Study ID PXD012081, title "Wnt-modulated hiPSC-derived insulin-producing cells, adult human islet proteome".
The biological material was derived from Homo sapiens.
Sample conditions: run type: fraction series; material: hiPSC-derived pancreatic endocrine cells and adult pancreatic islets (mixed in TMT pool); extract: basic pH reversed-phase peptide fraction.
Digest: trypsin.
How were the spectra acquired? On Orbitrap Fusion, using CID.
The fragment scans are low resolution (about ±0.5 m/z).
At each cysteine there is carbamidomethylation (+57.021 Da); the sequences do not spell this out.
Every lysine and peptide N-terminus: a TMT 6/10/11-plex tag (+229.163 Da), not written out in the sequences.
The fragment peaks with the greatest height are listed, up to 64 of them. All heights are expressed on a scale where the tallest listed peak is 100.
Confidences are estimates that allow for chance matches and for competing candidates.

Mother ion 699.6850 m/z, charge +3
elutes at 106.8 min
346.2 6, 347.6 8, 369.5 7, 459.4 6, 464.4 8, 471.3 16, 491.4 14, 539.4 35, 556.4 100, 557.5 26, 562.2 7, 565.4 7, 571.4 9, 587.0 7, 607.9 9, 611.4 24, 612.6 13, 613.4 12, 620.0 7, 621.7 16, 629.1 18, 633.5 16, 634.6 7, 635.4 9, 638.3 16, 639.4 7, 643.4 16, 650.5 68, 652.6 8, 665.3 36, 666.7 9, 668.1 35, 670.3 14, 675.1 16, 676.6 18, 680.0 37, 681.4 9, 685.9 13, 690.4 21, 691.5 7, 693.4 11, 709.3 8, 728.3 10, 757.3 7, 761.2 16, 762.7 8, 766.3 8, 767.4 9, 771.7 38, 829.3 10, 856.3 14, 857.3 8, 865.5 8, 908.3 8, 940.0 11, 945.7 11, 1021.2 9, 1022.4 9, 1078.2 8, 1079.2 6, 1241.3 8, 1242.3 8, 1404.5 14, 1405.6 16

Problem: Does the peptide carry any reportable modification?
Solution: No, there is none to report.

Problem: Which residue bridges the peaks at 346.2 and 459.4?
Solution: The difference is 113.2, which corresponds to leucine or isoleucine (L/I), residue mass 113.1.

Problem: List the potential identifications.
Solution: SFFSPPEGYYHPLGGGR
Confidence: very strong

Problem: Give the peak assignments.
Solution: y4 (346.2), y5 (459.4), b2 (464.4), y6 (556.4), y6 isotope (557.5), b3 (611.4), b9++ (621.7), a4 (670.3), y7 (693.4), a5 (767.4), b11++ (771.7), y8 (856.3), y8 isotope (857.3), b10 (1404.5), b10 isotope (1405.6)

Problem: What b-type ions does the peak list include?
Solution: b2, b3, b9, b10 and b11.

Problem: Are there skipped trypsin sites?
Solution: It has none.